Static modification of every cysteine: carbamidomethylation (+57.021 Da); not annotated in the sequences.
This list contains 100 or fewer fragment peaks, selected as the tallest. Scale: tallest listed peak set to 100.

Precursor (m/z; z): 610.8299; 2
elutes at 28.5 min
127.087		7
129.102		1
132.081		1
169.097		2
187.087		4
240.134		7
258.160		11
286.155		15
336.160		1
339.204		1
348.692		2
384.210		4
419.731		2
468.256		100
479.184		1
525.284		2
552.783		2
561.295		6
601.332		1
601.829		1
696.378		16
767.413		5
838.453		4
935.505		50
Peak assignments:
696.378 y6
348.692 y6²⁺
767.413 y7
384.210 y7²⁺
838.453 y8
419.731 y8²⁺
935.505 y9
468.256 y9²⁺
561.295 y10²⁺
286.155 b2
525.284 b5
552.783 y10-NH3²⁺
258.160 a2
601.829 precursor-H2O²⁺
169.097 internal PA
240.134 internal PAA
Leading candidate: VWPAAPHSISR
Estimated probability: 0.99
Mods: none
Mass error: -0.8 ppm
Matched intensity: 93%
Precursor neutral mass: 1219.645 Da
Order not shown by the fragments: P6-R11

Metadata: Recorded for this sample: run type: standard. How were the ions fragmented? By HCD. Origin: chemical peptide synthesis.